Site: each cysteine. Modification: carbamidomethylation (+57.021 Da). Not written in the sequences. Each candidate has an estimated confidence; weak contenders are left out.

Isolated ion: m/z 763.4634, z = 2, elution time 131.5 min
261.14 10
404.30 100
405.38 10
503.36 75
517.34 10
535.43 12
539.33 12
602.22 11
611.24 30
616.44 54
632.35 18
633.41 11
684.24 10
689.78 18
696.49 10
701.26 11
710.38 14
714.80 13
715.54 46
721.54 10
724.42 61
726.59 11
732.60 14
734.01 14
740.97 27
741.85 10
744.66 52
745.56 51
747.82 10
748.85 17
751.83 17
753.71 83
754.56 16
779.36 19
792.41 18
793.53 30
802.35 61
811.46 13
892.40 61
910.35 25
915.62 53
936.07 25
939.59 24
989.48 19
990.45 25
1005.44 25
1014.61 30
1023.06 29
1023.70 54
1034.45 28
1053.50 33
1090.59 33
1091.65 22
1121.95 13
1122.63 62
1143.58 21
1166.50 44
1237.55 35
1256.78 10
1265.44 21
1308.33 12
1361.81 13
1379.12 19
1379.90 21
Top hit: VAVLEVISVLVDAAK (prob. 99%)
Modified residues: none
Calculated monoisotopic mass: 1524.9127 Da
Precursor mass error: -0.3 ppm
Backbone bonds with an ion: 11 of 14
Protein match: Elongation factor 3B (HEF3, P53978)
Location: 147-161
Precursor neutral mass: 1524.912 Da
Residues whose order the peaks leave open: V1-V3
Assignments: y4 (404.30), y4+i (405.38), y5 (503.36), b6 (611.24), y6 (616.44), y7 (715.54), b7 (724.42), b8-18 (793.53), y8 (802.35), b8 (811.46), b9 (910.35), y9 (915.62), y10 (1014.61), b10 (1023.70), b11 (1122.63), y11 (1143.58), b12 (1237.55), y12 (1256.78), b14-18 (1361.81), b14 (1379.90)

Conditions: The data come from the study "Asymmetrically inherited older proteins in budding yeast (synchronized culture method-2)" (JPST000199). The sample derives from Saccharomyces cerevisiae. Recorded for this sample: run type: fraction series; material: daughter cells; time: one synchronized cell cycle from virgin G1 cells; fraction: 4. The enzyme used for digestion was trypsin. The mass spectrometer used for acquisition was LTQ Orbitrap. Fragments were measured at unit resolution, so match them within 0.5 m/z.